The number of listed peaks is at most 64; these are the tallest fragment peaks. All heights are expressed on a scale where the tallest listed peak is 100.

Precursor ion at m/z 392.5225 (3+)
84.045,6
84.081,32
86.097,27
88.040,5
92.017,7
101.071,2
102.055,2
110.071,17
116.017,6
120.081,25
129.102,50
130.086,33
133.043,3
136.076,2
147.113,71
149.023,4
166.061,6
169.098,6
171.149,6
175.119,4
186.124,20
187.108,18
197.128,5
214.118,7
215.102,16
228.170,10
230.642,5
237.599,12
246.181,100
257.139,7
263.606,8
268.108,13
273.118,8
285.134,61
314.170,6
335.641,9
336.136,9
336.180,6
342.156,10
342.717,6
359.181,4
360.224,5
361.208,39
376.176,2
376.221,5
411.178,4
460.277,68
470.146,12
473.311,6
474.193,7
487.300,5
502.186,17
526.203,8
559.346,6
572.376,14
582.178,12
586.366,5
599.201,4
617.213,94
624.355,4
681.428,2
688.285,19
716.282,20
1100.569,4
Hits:
- FHGC[Carbamidomethyl]DVVDVK	very high
Chemical formula: C51H78N14O16S | Calculated mass: 1174.5441 Da | Precursor mass error: +1.3 ppm | Cleavages seen: 8 of 9 | Observed mass: 1174.546 Da
Fragment ions:
84.045,6 (?)
84.081,32 (immonium K-NH3)
86.097,27 (?)
88.040,5 (immonium D)
92.017,7 (?)
101.071,2 (?)
102.055,2 (?)
110.071,17 (immonium H)
116.017,6 (?)
120.081,25 (immonium F)
129.102,50 (y1-H2O)
130.086,33 (y1-NH3)
133.043,3 (immonium C(cam))
136.076,2 (?)
147.113,71 (y1)
149.023,4 (?)
166.061,6 (?)
169.098,6 (?)
171.149,6 (?)
175.119,4 (?)
186.124,20 (?)
187.108,18 (internal DV-CO)
197.128,5 (?)
214.118,7 (?)
215.102,16 (internal DV)
228.170,10 (y2-H2O)
230.642,5 (y4(2+))
237.599,12 (?)
246.181,100 (y2)
257.139,7 (a2)
263.606,8 (?)
268.108,13 (?)
273.118,8 (?)
285.134,61 (b2)
314.170,6 (internal DVV)
335.641,9 (?)
336.136,9 (?)
336.180,6 (?)
342.156,10 (b3)
342.717,6 (?)
359.181,4 (?)
360.224,5 (?)
361.208,39 (y3)
376.176,2 (?)
376.221,5 (?)
411.178,4 (?)
460.277,68 (y4)
470.146,12 (internal HGC[Carbamidomethyl]D)
473.311,6 (?)
474.193,7 (a4)
487.300,5 (?)
502.186,17 (b4)
526.203,8 (?)
559.346,6 (y5)
572.376,14 (?)
582.178,12 (?)
586.366,5 (?)
599.201,4 (b5-H2O)
617.213,94 (b5)
624.355,4 (?)
681.428,2 (?)
688.285,19 (a6)
716.282,20 (b6)
1100.569,4 (?)

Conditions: The biological material was derived from Nematostella vectensis. The proteins had been digested by trypsin. The instrument used was Q Exactive. These are deconvoluted peaks, so an ion of higher charge, the precursor included, can appear at its 1+ m/z.